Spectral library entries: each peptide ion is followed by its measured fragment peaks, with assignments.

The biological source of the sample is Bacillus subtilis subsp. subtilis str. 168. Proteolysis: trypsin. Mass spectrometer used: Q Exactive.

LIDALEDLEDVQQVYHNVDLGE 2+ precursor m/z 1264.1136
- 148.061 = 69 <y1>
- 157.133 = 44 <int(AL-CO)>
- 185.129 = 85 <int(AL)>
- 187.072 = 110 <y2-H2O>
- 199.181 = 432 <a2>
- 201.123 = 132 <int(ID-CO)>
- 205.082 = 122 <y2>
- 227.176 = 286 <b2>
- 229.118 = 106 <int(ID)>
- 243.134 = 62 <int(LE)>
- 300.156 = 561 <y3-H2O>
- 314.172 = 57 <int(ALE)>
- 318.164 = 57 <y3>
- 342.202 = 593 <b3>
- 358.160 = 204 <int(LED)>
- 385.245 = 123 <a4>
- 413.240 = 1000 <b4>
- 415.177 = 97 <y4-H2O>
- 429.197 = 246 <int(DALE)>
- 433.191 = 48 <y4>
- 498.329 = 101 <a5>
- 526.322 = 136 <b5>
- 542.283 = 199
- 544.227 = 104
- 613.306 = 53
- 629.280 = 111 <y6-NH3>
- 655.367 = 89 <b6>
- 657.309 = 166
- 724.367 = 42
- 742.365 = 59
- 752.375 = 56 <b7-H2O>
- 770.392 = 478 <b7>
- 783.359 = 233 <y7>
- 786.346 = 61
- 883.475 = 94 <b8>
- 899.428 = 45
- 946.421 = 285 <y8>
- 984.455 = 88
- 1045.494 = 167 <y9>
- 1083.499 = 43
- 1127.539 = 125 <b10>
- 1156.532 = 79 <y10-NH3>
- 1173.536 = 67 <y10>
- 1198.550 = 67 <y21-H2O 2+>
- 1226.606 = 66 <b11>
- 1227.565 = 42
- 1283.603 = 75 <y11-H2O>
- 1284.582 = 141 <y11-NH3>
- 1285.566 = 65
- 1301.615 = 132 <y11>
- 1314.701 = 40
- 1327.579 = 43
- 1400.671 = 189 <y12>
- 1440.679 = 130
- 1515.705 = 238 <y13>
- 1516.684 = 68
- 1555.706 = 58
- 1644.733 = 178 <y14>
- 1645.770 = 66
- 1757.758 = 61
- 1872.848 = 164 <y16>
- 1983.905 = 51 <y17-H2O>
- 2001.912 = 87 <y17>
- 2077.021 = 111 <b18-H2O>
Assignment confidence: 99%